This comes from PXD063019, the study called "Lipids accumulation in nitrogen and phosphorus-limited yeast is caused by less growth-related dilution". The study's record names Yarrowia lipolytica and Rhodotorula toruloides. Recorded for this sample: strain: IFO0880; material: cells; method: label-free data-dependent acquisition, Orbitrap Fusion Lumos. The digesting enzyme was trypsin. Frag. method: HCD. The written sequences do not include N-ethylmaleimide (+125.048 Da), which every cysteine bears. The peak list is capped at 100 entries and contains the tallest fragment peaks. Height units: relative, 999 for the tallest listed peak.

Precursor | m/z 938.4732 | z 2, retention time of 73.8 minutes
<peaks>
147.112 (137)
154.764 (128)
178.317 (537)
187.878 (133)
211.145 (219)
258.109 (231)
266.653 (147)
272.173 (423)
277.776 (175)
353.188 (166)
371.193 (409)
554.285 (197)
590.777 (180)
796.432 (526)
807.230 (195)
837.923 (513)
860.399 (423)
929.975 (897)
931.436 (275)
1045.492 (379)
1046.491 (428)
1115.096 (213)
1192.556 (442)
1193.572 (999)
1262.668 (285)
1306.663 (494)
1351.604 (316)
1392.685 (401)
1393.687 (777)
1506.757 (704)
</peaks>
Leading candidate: QELLSLFNGNEQAEGVK (good, 90%)
Modifications: none; Theoretical neutral mass: 1874.9374 Da; Error: -3.0 ppm; Intensity explained: 35%; Backbone bonds with an ion: 7 of 16; Residues whose order the peaks leave open: Q1-E2, S5-L6, G9-V16
Fragment matches: {"y1 +K": 147.112, "y9": 931.436, "y10 +N": 1045.492, "y11 +F": 1192.556, "y13 +SL": 1392.685, "b2 +QE": 258.109, "b3 +L": 371.193, "b3-H2O": 353.188, "b5-NH3": 554.285, "p-NH3 2+": 929.975, "y10 13C": 1046.491}